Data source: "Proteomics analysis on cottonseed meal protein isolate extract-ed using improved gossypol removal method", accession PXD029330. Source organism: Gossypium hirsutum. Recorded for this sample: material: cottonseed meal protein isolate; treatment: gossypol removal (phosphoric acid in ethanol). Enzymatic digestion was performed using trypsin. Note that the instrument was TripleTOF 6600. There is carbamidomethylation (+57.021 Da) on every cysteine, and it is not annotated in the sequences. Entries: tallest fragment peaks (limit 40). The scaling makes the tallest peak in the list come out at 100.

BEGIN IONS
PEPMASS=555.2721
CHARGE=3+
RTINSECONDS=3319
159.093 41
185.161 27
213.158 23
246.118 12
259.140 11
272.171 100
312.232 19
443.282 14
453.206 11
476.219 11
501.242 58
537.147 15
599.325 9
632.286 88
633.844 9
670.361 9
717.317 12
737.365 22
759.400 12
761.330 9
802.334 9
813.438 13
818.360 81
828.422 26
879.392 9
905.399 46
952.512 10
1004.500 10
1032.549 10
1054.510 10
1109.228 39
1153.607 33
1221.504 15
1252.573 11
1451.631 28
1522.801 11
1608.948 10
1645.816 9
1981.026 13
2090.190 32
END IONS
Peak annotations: [(159.09, "imm. W"), (213.16, "b2"), (272.17, "y2"), (312.23, "b3"), (453.21, "y7^2"), (501.24, "y4"), (599.33, "b6-18"), (632.29, "y5"), (670.36, "b7-18"), (717.32, "y13-18^2"), (759.40, "b8"), (818.36, "y6"), (828.42, "b9-18"), (905.40, "y7"), (1451.63, "y13")]
Putative peptide: IVVMSSAASWMNDPR [99%]
Theoretical neutral mass: 1662.7858 Da; Intensity explained: 60%; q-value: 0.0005; Measured neutral mass: 1662.794 Da